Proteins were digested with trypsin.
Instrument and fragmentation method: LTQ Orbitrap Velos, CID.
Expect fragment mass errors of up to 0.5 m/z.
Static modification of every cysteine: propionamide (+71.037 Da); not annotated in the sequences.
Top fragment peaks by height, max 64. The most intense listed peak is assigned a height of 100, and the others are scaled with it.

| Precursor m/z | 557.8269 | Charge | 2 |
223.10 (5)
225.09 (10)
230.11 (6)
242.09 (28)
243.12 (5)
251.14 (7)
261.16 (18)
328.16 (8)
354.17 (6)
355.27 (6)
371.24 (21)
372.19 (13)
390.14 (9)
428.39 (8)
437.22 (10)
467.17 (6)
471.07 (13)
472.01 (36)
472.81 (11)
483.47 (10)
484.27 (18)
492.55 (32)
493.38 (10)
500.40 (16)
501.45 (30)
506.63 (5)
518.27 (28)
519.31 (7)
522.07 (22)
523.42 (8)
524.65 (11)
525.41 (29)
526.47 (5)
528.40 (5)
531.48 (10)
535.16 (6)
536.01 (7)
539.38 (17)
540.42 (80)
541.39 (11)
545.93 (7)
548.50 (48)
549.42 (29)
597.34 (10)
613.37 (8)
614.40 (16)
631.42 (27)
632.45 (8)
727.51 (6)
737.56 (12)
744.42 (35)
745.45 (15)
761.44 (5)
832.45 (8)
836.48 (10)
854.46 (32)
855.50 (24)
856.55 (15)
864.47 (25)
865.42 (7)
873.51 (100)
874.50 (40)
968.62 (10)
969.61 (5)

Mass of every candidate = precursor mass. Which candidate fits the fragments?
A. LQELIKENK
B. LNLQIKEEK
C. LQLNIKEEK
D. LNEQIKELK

Answer: A

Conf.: almost certain
Peak assignments: 873.51 is y7, 548.50 is precursor-H2O(2+), 874.50 is y7+i, 744.42 is y6, 854.46 is b7, 501.45 is y8(2+), 518.27 is y4, 242.09 is b2, 631.42 is y5, 371.24 is b3, 484.27 is b4, 261.16 is y2, 745.45 is y6+i, 968.62 is b8, 437.22 is y7(2+), 597.34 is b5, 225.09 is b2-NH3, 836.48 is b7-H2O, 390.14 is y3, 613.37 is y5-H2O, 632.45 is y5+i, 519.31 is y4+i, 467.17 is b4-NH3, 727.51 is y6-NH3, 354.17 is b3-NH3, 969.61 is b8+i